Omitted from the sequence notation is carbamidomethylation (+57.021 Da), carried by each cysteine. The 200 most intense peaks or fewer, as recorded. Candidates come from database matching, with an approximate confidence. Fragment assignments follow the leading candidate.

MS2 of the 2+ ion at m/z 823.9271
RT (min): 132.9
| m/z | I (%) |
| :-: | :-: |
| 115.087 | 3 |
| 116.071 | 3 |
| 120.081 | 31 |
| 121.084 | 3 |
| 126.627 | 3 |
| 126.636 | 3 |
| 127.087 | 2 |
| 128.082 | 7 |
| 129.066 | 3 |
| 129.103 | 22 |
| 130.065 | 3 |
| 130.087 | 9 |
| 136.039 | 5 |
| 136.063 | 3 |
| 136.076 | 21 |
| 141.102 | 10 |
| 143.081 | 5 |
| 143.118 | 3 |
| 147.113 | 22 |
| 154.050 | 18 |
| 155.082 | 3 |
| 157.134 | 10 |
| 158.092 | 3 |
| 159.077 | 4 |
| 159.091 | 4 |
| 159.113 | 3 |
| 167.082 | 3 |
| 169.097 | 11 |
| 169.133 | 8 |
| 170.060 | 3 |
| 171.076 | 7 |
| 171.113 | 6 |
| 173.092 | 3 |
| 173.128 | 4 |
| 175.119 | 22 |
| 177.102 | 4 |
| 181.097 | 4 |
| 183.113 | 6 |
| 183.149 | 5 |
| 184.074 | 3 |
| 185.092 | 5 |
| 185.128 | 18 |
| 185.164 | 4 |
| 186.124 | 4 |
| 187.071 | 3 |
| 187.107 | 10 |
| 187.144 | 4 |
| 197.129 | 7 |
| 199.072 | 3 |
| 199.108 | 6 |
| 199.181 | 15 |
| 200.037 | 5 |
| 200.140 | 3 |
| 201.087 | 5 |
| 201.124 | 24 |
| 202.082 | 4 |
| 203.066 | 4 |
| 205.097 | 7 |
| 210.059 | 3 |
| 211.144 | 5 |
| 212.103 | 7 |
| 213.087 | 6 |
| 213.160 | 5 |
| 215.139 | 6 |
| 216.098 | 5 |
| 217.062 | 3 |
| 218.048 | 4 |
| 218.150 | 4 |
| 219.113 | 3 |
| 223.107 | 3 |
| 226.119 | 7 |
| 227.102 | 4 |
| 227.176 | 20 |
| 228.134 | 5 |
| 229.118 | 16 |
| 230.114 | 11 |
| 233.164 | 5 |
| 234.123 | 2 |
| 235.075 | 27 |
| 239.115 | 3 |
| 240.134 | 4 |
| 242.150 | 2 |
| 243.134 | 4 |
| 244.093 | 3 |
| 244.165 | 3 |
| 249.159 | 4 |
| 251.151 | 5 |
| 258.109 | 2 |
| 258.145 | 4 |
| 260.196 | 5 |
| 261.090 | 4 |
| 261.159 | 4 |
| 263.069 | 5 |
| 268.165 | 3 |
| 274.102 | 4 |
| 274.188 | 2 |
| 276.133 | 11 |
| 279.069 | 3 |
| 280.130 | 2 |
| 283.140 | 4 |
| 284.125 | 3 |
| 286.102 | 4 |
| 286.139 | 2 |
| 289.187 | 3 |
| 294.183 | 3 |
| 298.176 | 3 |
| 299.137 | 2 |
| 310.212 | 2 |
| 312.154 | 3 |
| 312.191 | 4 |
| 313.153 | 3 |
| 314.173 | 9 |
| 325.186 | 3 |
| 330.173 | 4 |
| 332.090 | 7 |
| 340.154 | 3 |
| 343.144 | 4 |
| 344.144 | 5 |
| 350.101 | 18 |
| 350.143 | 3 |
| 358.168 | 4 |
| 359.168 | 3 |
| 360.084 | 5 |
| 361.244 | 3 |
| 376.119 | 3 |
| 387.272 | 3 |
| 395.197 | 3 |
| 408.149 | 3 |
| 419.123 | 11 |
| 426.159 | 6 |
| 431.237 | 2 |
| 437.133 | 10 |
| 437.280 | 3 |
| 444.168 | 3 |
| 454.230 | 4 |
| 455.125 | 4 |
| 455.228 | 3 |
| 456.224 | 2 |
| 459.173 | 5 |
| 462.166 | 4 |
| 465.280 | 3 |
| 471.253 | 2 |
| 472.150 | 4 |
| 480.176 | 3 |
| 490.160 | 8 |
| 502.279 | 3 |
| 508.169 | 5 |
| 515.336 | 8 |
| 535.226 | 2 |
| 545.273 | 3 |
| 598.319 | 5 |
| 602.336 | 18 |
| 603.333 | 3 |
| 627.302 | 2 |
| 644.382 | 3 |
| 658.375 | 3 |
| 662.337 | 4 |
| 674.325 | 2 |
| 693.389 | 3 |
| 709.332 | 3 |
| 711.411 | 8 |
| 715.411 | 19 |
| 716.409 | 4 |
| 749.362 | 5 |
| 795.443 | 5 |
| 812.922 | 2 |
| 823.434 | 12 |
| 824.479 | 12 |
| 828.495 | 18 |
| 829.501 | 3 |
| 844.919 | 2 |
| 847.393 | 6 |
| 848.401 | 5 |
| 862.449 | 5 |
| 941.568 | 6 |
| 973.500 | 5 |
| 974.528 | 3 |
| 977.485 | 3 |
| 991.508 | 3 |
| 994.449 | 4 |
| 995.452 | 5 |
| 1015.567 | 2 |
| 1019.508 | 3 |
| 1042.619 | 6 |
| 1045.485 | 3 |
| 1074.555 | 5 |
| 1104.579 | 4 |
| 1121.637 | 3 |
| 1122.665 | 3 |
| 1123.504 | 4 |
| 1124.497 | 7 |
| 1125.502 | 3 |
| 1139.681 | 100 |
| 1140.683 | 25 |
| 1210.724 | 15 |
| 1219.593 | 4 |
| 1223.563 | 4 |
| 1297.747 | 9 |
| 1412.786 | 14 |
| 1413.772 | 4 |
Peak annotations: 175.12 y1, 274.19 y2, 387.27 y3, 515.34 y4, 644.38 y5, 715.41 y6, 828.50 y7, 941.57 y8, 1042.62 y9, 1139.68 y10, 1210.72 y11, 1297.75 y12, 1412.79 y13, 235.08 b2, 350.10 b3, 437.13 b4, 508.17 b5, 158.09 y1-NH3, 1122.67 y10-NH3, 171.08 b2-CH4SO, 217.06 b2-H2O, 286.10 b3-CH4SO, 332.09 b3-H2O, 419.12 b4-H2O, 490.16 b5-H2O, 480.18 a5, 274.10 DSA internal, 294.18 PTL-H2O internal, 312.19 PTL internal, 314.17 IAE internal, 716.41 y6 iso1, 829.50 y7 iso1, 1140.68 y10 iso1
Likeliest peptide: SM[Oxidation]DSAPTLIAEQLVR
Certainty: high
Runners-up: n/a
Modified residues: oxidation on M2
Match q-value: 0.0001
From protein: PB1 domain-containing protein (hpo-35, Q93726)
Taxon: Caenorhabditis elegans
Measured neutral mass: 1645.840 Da

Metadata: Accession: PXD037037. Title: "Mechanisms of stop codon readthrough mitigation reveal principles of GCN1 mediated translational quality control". Species in the dataset: Caenorhabditis elegans and Homo sapiens. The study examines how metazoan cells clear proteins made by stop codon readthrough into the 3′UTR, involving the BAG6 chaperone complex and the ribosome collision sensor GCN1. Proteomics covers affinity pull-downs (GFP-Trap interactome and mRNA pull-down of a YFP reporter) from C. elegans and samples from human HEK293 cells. Digestion protease: trypsin. Mass spectrometer Q Exactive HF, fragmentation HCD.